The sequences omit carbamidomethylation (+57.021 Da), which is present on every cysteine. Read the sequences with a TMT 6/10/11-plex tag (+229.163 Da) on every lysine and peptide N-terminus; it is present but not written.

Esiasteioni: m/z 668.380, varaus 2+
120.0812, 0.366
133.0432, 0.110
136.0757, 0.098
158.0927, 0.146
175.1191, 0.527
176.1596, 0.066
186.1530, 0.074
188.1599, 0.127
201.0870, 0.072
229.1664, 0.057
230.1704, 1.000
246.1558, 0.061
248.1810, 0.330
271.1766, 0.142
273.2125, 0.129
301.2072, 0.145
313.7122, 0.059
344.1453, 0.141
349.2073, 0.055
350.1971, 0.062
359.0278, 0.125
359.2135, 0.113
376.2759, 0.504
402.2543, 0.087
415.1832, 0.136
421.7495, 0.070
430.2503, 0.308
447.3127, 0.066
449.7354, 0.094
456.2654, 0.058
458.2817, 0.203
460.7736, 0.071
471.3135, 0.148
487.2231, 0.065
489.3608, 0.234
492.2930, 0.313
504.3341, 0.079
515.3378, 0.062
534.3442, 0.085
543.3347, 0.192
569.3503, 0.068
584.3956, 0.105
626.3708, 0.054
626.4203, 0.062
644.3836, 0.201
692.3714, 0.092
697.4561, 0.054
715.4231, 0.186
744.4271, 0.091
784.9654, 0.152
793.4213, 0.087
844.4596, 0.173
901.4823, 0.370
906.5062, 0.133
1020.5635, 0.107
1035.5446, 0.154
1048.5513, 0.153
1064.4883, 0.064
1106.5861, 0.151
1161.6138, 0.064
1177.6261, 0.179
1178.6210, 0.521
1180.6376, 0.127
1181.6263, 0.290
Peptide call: AEITAEGFLR, 99%
PTMs: only the fixed ones | Formula: C57[13C]4H99N14[15N]O18 | Monoisotopic mass: 1334.7397 Da | Explained intensity: 49% | Bonds covered: 9 of 9 | From protein: Acyl-CoA dehydrogenase family member 10 (ACAD10, Q6JQN1) | Location: 94-103 | Organism: Homo sapiens | Order taken from the database: none
What each peak is:
120.0812, 0.366 [imm(F)]
133.0432, 0.110 [unknown]
136.0757, 0.098 [unknown]
158.0927, 0.146 [y1-NH3]
175.1191, 0.527 [y1]
176.1596, 0.066 [unknown]
186.1530, 0.074 [unknown]
188.1599, 0.127 [unknown]
201.0870, 0.072 [unknown]
229.1664, 0.057 [unknown]
230.1704, 1.000 [intact tag]
246.1558, 0.061 [unknown]
248.1810, 0.330 [unknown]
271.1766, 0.142 [y2-NH3]
273.2125, 0.129 [a1]
301.2072, 0.145 [b1]
313.7122, 0.059 [unknown]
344.1453, 0.141 [unknown]
349.2073, 0.055 [unknown]
350.1971, 0.062 [unknown]
359.0278, 0.125 [unknown]
359.2135, 0.113 [unknown]
376.2759, 0.504 [unknown]
402.2543, 0.087 [a2]
415.1832, 0.136 [unknown]
421.7495, 0.070 [unknown]
430.2503, 0.308 [b2]
447.3127, 0.066 [unknown]
449.7354, 0.094 [unknown]
456.2654, 0.058 [unknown]
458.2817, 0.203 [unknown]
460.7736, 0.071 [unknown]
471.3135, 0.148 [unknown]
487.2231, 0.065 [unknown]
489.3608, 0.234 [unknown]
492.2930, 0.313 [y4]
504.3341, 0.079 [unknown]
515.3378, 0.062 [a3]
534.3442, 0.085 [unknown]
543.3347, 0.192 [b3]
569.3503, 0.068 [unknown]
584.3956, 0.105 [unknown]
626.3708, 0.054 [b4-H2O]
626.4203, 0.062 [unknown]
644.3836, 0.201 [b4]
692.3714, 0.092 [y6]
697.4561, 0.054 [unknown]
715.4231, 0.186 [b5]
744.4271, 0.091 [unknown]
784.9654, 0.152 [unknown]
793.4213, 0.087 [y7]
844.4596, 0.173 [b6]
901.4823, 0.370 [b7]
906.5062, 0.133 [y8]
1020.5635, 0.107 [a8]
1035.5446, 0.154 [y9]
1048.5513, 0.153 [b8]
1064.4883, 0.064 [unknown]
1106.5861, 0.151 [unknown]
1161.6138, 0.064 [unknown]
1177.6261, 0.179 [unknown]
1178.6210, 0.521 [unknown]
1180.6376, 0.127 [unknown]
1181.6263, 0.290 [unknown]

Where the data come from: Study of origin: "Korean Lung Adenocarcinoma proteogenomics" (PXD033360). Sample organism: Homo sapiens. Sample conditions: material: lung tissue; clinical group: never-smoker lung adenocarcinoma without EGFR or ALK alteration; extract: tryptic peptides, high-pH reversed-phase fraction, global proteome; fraction: 13. Proteins were cut into peptides with trypsin. Spectra from Q Exactive, fragmentation method HCD.